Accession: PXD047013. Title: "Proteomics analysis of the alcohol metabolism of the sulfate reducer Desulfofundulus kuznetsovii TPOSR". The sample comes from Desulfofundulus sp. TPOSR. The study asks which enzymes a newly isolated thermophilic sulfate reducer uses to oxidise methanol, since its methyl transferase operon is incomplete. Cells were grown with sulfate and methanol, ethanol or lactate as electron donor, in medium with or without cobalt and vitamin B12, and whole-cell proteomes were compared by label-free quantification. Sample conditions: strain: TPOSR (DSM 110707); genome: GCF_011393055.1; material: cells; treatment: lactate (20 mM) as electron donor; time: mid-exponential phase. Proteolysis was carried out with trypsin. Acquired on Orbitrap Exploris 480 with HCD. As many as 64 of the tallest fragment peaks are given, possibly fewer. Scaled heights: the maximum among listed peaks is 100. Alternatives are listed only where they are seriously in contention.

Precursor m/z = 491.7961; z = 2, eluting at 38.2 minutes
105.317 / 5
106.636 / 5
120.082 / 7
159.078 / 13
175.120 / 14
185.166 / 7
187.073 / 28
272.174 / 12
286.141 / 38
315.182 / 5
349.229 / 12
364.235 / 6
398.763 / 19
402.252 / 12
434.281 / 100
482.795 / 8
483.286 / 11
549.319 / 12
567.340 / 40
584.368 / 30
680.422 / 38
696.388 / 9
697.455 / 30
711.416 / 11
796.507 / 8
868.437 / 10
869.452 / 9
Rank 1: DAVLGVRPR (confident, 99%)
Mods: none
Precursor error: +5.8 ppm
Backbone bonds with an ion: 6 of 8
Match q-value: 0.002
Precursor neutral mass: 981.578 Da
Peak annotations: a2 (159.078), y1 (175.120), b2 (187.073), y2 (272.174), b3 (286.141), y6²⁺ (349.229), y7²⁺ (398.763), y8²⁺ (434.281), p-H2O²⁺ (482.795), p-NH3²⁺ (483.286), y5-NH3 (567.340), y5 (584.368), y6-NH3 (680.422), y6 (697.455), b7 (711.416)